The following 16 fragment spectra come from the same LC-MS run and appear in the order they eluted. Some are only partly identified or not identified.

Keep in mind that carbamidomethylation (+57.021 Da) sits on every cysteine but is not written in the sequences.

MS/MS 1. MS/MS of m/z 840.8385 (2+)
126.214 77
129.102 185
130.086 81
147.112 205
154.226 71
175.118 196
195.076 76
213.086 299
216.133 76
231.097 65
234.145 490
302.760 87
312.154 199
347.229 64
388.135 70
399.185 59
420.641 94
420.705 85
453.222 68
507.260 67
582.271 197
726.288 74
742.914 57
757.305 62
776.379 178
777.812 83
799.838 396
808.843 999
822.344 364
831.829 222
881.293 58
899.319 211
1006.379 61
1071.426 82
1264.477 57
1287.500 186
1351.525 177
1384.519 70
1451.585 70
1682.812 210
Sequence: ETVSEESDQM[Oxidation]CLSK plus a sodium ion in place of a proton (+21.982 Da), site not determined
Confidence: 0.90
Could also be: none
Protein: Eukaryotic translation elongation factor 2 (eEF2, P13060)
Annotation: 147.112: y1; 234.145: y2; 347.229: y3; 507.260: y4; 1006.379: y8; 1264.477: y10; 1351.525: y11; 231.097: b2; 899.319: b8; 129.102: y1-H2O; 130.086: y1-NH3; 216.133: y2-H2O; 213.086: b2-H2O; 312.154: b3-H2O; 399.185: b4-H2O; 808.843: p-CH4SO++; 831.829: p-H2O++

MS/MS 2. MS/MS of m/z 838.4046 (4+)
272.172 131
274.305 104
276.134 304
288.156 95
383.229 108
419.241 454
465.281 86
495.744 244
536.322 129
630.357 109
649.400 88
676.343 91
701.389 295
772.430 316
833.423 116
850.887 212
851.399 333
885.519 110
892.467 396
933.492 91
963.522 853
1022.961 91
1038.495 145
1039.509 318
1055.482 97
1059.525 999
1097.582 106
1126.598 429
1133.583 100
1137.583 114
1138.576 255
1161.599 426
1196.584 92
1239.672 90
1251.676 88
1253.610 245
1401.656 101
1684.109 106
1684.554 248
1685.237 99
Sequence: LITHALGGEAYLNFM[Oxidation]GNEFGHPEWLDFPR with an M+3 precursor
Confidence: 0.45
Could also be: LITHALGGEAYLN[Deamidated]FM[Oxidation]GNEFGHPEWLDFPR with an M+2 precursor (prob. 0.25); LITHALGGEAYLNFM[Oxidation]GN[Deamidated]EFGHPEWLDFPR with an M+2 precursor (prob. 0.20)
Annotation for the first candidate: 272.172: y2; 419.241: y3; 833.423: y6; 1059.525: y8; 1196.584: y9; 1253.610: y10; 850.887: y14++; 465.281: b4; 536.322: b5; 649.400: b6; 963.522: b10; 1126.598: b11; 1239.672: b12

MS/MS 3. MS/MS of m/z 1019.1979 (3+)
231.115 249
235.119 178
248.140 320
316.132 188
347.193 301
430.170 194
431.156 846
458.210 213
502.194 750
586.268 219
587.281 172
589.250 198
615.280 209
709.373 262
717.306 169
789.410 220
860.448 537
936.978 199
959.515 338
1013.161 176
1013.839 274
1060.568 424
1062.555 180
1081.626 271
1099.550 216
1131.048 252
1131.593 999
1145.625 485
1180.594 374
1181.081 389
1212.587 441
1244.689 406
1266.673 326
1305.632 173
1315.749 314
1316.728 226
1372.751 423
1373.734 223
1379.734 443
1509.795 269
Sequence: MPSCLQTIDLFLQQPHPVVASM[Oxidation]VVAEK with an M+1 precursor
Confidence: 0.80
Could also be: something unlisted (prob. 0.20)
Annotation: 347.193: y3; 1145.625: y11; 1379.734: y13; 1062.555: y19++; 316.132: b3; 589.250: b5; 717.306: b6; 1081.626: y11-CH4SO

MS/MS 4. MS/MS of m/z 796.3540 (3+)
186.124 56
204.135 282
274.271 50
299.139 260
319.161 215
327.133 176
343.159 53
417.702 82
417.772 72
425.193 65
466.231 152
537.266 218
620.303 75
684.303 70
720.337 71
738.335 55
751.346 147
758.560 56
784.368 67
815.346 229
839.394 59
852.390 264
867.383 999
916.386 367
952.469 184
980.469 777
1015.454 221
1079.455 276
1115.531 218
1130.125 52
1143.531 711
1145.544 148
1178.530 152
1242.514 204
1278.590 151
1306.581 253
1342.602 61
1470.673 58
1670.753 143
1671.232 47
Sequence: DRTTYTELYYYTMM[Oxidation]AFDGK with an M+2 precursor
Confidence: 0.95
Could also be: none
Calculated mass: 2384.0341 Da
Bond coverage: 12 of 18
Annotation: 204.135: y2; 319.161: y3; 466.231: y4; 537.266: y5; 684.303: y6; 815.346: y7; 916.386: y8; 1079.455: y9; 1242.514: y10; 738.335: b6; 867.383: b7; 980.469: b8; 1143.531: b9; 1306.581: b10; 186.124: y2-H2O; 620.303: y6-CH4SO; 751.346: y7-CH4SO; 852.390: y8-CH4SO; 1015.454: y9-CH4SO; 720.337: b6-H2O; 425.193: b7-H2O++; 839.394: a7; 952.469: a8; 1115.531: a9; 299.139: internal YY-CO; 327.133: internal YY

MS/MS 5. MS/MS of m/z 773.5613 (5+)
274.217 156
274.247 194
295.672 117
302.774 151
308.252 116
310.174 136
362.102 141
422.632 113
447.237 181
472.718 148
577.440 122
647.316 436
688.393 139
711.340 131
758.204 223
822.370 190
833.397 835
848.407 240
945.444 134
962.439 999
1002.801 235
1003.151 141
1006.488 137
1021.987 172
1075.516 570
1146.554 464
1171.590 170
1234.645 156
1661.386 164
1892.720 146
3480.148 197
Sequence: DDMQGVVLPAHYEIHPWSYFDSQALEWAEHYK with an M+2 precursor
Confidence: 0.90
Could also be: none
Calculated mass: 3860.7569 Da
Bond coverage: 8 of 31
Protein: Larval serum protein 2 (Lsp2, Q24388)
Annotation: 310.174: y2; 447.237: y3; 647.316: y5; 833.397: y6; 962.439: y7; 1075.516: y8; 1146.554: y9; 362.102: b3; 472.718: y7-H2O++

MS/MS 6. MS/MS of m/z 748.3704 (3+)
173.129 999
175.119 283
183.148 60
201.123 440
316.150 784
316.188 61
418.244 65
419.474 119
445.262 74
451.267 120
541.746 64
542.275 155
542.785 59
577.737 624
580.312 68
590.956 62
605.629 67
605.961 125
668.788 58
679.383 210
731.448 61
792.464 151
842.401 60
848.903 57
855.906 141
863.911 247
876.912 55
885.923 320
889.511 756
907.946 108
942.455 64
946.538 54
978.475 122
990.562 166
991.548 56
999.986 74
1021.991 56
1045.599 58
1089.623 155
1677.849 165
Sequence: SIDIPWTTSDVTPLVEIYR and a calcium ion in place of two protons (+37.947 Da), position not fixed by the fragments
Confidence: 0.90
Could also be: none
Protein: Fat-body protein 1 (Fbp1, Q04691)
Annotation: 175.119: y1; 451.267: y3; 580.312: y4; 679.383: y5; 792.464: y6; 889.511: y7; 445.262: y7++; 990.562: y8; 1089.623: y9; 907.946: y15++; 1021.991: y17++; 201.123: b2; 316.150: b3; 173.129: a2

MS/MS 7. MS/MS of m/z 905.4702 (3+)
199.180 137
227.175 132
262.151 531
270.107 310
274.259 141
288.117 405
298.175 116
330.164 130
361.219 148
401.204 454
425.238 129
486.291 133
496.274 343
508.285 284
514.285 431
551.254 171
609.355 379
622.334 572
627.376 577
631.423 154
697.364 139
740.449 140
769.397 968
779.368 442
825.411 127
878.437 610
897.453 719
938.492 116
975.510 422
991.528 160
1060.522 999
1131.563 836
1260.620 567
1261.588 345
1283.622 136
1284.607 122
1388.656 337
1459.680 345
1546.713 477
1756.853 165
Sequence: ASEILLLSEPLSAQEAYQFNFVSR with an M+2 precursor
Confidence: 0.99
Could also be: none
Calculated mass: 2711.3806 Da
Bond coverage: 18 of 23
Protein: GH11143p (Dci, Q8MR61)
Annotation: 262.151: y2; 361.219: y3; 508.285: y4; 622.334: y5; 769.397: y6; 897.453: y7; 1060.522: y8; 1131.563: y9; 1260.620: y10; 1388.656: y11; 1459.680: y12; 1546.713: y13; 1756.853: y15; 288.117: b3; 401.204: b4; 514.285: b5; 627.376: b6; 740.449: b7; 270.107: b3-H2O; 496.274: b5-H2O; 609.355: b6-H2O; 486.291: a5; 199.180: internal IL-CO; 227.175: internal IL; 298.175: internal PLS; 330.164: internal SEI

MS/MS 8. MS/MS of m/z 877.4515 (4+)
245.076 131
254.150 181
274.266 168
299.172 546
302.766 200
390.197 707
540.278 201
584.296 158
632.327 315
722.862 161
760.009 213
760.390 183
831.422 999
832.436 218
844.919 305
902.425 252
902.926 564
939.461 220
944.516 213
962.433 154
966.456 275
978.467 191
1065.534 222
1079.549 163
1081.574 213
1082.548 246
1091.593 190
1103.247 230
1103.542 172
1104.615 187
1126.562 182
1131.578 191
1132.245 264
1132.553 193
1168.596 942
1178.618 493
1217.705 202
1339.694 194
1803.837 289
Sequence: ISAENQSVHLVLGQLIDEDYISHIAQEINEK with an M+1 precursor
Confidence: 0.85
Could also be: something unlisted (prob. 0.15)
Calculated mass: 3504.7736 Da
Bond coverage: 14 of 30
Protein: E3 UFM1-protein ligase 1 homolog (Ufl1, Q9VI55)
Annotation: 390.197: y3; 632.327: y5; 760.390: y6; 831.422: y7; 944.516: y8; 1081.574: y9; 1168.596: y10; 722.862: y12++; 844.919: y14++; 1803.837: y15; 902.425: y15++; 1131.578: y30+++; 966.456: b9; 1079.549: b10; 540.278: b10++; 1178.618: b11; 254.150: b3-H2O; 245.076: internal DE; 299.172: internal LGQ; 902.926: y15++ M+1

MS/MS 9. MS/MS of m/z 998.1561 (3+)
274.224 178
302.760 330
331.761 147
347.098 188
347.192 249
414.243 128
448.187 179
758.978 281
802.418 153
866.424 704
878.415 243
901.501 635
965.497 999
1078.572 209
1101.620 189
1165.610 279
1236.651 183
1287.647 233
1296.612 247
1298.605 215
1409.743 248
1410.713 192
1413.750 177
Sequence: ISSCIQELDHLLCADASIVSSM[Oxidation]VVAEK with an M+1 precursor
Confidence: 0.90
Could also be: none
Calculated mass: 2990.4399 Da
Bond coverage: 8 of 26
Annotation: 347.192: y3; 866.424: y8; 965.497: y9; 1078.572: y10; 1165.610: y11; 1236.651: y12; 448.187: b4; 1296.612: b11; 878.415: b15++; 901.501: y9-CH4SO; 1101.620: y11-CH4SO

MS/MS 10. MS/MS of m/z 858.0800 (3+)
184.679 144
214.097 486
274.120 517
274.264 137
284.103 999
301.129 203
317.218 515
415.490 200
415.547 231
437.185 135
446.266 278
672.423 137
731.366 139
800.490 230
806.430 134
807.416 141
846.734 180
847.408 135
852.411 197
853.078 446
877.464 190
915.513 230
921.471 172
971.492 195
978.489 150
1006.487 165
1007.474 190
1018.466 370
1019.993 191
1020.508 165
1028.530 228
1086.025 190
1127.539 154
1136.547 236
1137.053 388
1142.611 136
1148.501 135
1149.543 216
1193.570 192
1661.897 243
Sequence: WNTDNTLFTEVAVQDQLLEGLK, carrying a calcium ion in place of two protons (+37.947 Da) at an undetermined site
Confidence: 0.40
Could also be: something unlisted (prob. 0.60)
Annotation: 317.218: y3; 446.266: y4; 672.423: y6; 800.490: y7; 915.513: y8; 971.492: y17++; 1028.530: y18++; 1086.025: y19++; 1136.547: y20++; 1193.570: y21++; 301.129: b2; 731.366: y13-H2O++; 1019.993: y18-NH3++; 1127.539: y20-H2O++; 284.103: b2-NH3; 852.411: p-NH3+++; 1137.053: y20++ M+1

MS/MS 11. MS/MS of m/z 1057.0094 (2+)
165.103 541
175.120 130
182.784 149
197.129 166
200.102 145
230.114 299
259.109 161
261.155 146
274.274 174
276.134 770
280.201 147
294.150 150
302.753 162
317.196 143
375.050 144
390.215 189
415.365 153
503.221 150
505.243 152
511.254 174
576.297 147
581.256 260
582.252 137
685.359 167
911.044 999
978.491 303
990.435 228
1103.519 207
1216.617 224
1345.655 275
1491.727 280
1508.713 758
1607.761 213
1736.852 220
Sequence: FQTEVYELLSQIESYNK, carrying a sodium ion in place of a proton (+21.982 Da) at an undetermined site
Confidence: 0.90
Could also be: none
Protein: Paramyosin, long form (Prm, P35415)
Annotation: 261.155: y2; 511.254: y4; 990.435: y8; 1103.519: y9; 1216.617: y10; 1345.655: y11; 1508.713: y12; 1607.761: y13; 1736.852: y14; 276.134: b2; 1491.727: y12-NH3; 259.109: b2-NH3; 230.114: internal QT

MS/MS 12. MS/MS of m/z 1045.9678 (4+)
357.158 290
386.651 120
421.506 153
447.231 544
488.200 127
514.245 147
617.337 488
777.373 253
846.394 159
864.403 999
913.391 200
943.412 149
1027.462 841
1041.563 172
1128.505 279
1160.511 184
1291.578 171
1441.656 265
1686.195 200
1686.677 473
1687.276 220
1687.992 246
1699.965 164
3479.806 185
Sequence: GMPMQMFFMVVPYVAPAHEQ[Deamidated]FSTFDYTYSCGIGSGAR
Confidence: 0.35
Could also be: GMPMQMFFMVVPYVAPAHEQFSTFDYTYSCGIGSGAR with an M+1 precursor (prob. 0.15); GMPMQ[Deamidated]MFFMVVPYVAPAHEQFSTFDYTYSCGIGSGAR (prob. 0.10); something unlisted (prob. 0.40)
Annotation for the first candidate: 447.231: y5; 617.337: y7; 777.373: y8; 864.403: y9; 1027.462: y10; 514.245: y10++; 1128.505: y11; 1291.578: y12; 1441.656: y26++; 846.394: y9-H2O; 357.158: internal PMQ; 488.200: internal MPMQ

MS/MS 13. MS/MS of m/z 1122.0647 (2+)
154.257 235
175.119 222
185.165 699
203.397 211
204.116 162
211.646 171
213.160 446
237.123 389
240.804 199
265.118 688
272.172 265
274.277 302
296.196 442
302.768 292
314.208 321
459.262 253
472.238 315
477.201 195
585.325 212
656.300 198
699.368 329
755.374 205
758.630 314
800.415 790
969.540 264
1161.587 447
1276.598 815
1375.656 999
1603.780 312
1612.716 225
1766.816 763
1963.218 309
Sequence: LVTYYDIVDFDVTNLLN[Ammonia-loss]DK
Confidence: 0.70
Could also be: something unlisted (prob. 0.30)
Annotation: 472.238: y4; 585.325: y5; 699.368: y6; 800.415: y7; 1161.587: y10; 1276.598: y11; 1375.656: y12; 1603.780: y14; 1766.816: y15; 213.160: b2; 314.208: b3; 755.374: b6; 296.196: b3-H2O; 459.262: b4-H2O; 185.165: a2; 237.123: internal TY-CO; 265.118: internal TY; 477.201: internal VDFD

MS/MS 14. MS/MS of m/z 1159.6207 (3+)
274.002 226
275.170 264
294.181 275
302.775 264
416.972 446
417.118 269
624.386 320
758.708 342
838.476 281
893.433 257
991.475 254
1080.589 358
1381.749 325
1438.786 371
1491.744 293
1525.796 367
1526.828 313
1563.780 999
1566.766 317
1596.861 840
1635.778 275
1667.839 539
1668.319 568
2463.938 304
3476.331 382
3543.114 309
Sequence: YDSIYIHPSTFELSLLASGSTIELVDHLVAGK with an M+1 precursor
Confidence: 0.90
Could also be: none
Calculated mass: 3474.7923 Da
Bond coverage: 9 of 31
Annotation: 275.170: y3; 624.386: y6; 838.476: y8; 1080.589: y10; 1381.749: y13; 1438.786: y14; 1525.796: y15; 1596.861: y16; 1566.766: b13; 1635.778: b14-H2O

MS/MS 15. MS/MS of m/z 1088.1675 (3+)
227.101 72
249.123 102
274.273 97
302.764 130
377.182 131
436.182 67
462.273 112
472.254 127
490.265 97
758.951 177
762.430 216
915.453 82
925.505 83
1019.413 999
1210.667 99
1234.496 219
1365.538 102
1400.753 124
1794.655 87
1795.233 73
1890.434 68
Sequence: TFAGIPEAVFLEEIDTFM[Oxidation]SQPENENCEK with an M+1 precursor
Confidence: 0.55
Could also be: TFAGIP[Oxidation]EAVFLEEIDTFMSQPENENCEK with an M+1 precursor (prob. 0.05); something unlisted (prob. 0.40)
Annotation for the first candidate: 436.182: y3; 1019.413: y8; 1234.496: y10; 249.123: b2; 377.182: b4; 490.265: b5; 472.254: b5-H2O; 462.273: a5; 227.101: internal PE

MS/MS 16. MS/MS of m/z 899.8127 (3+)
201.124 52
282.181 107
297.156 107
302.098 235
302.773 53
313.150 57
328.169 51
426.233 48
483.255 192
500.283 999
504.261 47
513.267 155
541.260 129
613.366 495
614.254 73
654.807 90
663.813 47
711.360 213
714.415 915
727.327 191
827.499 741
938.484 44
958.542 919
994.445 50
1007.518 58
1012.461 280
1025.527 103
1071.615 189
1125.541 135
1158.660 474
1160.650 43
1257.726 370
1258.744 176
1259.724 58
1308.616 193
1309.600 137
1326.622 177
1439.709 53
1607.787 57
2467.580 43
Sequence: DGEPSQIDGILNSIVSIMITIPLDR with an M+1 precursor
Confidence: 0.99
Could also be: none
Calculated mass: 2695.4102 Da
Bond coverage: 13 of 24
Protein: Eukaryotic translation initiation factor 3 subunit M (eIF3m, Q7JVI3)
Annotation: 500.283: y4; 613.366: y5; 714.415: y6; 827.499: y7; 958.542: y8; 1071.615: y9; 1158.660: y10; 1257.726: y11; 302.098: b3; 727.327: b7; 1012.461: b10; 1125.541: b11; 1326.622: b13; 1439.709: b14; 483.255: y4-NH3; 994.445: b10-H2O; 1308.616: b13-H2O; 1309.600: b13-NH3; 1607.787: b16-H2O; 201.124: internal SI; 313.150: internal PSQ; 426.233: internal PSQI; 541.260: internal PSQID

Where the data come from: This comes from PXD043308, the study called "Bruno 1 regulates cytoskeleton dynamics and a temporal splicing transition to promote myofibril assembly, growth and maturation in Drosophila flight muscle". The sample was obtained from Drosophila melanogaster. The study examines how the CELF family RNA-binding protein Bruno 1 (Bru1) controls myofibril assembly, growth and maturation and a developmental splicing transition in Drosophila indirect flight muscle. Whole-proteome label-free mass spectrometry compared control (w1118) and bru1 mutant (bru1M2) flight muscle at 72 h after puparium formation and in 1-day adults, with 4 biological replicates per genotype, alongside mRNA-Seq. Digested with trypsin. Measured on Q Exactive HF (HCD).